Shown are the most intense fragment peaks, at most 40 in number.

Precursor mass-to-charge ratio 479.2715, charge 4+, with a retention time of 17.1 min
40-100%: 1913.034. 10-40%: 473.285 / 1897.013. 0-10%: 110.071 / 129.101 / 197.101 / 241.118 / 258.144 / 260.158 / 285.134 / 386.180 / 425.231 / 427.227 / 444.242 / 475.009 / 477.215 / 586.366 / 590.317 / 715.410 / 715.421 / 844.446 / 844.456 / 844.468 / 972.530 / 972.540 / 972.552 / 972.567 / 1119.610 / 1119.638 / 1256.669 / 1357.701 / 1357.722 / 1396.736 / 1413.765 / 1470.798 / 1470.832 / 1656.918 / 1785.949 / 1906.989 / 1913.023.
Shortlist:
1. KESVITHFKEEIGRLQ 0.99
PTMs: none | Precursor error: +10.3 ppm | Matched intensity: 30% | Bond coverage: 12 of 15 | From protein: Tax1-binding protein 1 (TAX1BP1, Q86VP1) | Protein positions: 311-326 | Residues whose order the peaks leave open: S3-V4, G13-R14, L15-Q16
Fragment matches: 473.285 is y4, 586.366 is y5, 1256.669 is y10, 1119.610 is y9, 1357.722 is y11, 110.071 is immonium H, 844.456 is y7, 972.552 is y8, 427.227 is b4-NH3, 1785.949 is y15, 386.180 is int THF, 444.242 is b4, 1470.798 is y12, 241.118 is b2-NH3, 475.009 is parent-NH3^4, 260.158 is y2, 1656.918 is y14, 258.144 is b2, 715.410 is y6

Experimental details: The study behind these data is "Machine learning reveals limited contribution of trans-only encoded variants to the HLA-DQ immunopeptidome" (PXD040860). The sample derives from Homo sapiens. Experimental condition: run type: fraction series; strain: IHW09061; material: HLA-homozygous B lymphoblastoid cells; medium: RPMI with 15% fetal bovine serum and sodium pyruvate; extract: HLA-DQ-bound peptides (SPVL3 antibody affinity eluate); fraction: RP-HPLC fraction 22. Peptides analyzed as is, no protease digest. Instrument for these spectra: TripleTOF 5600.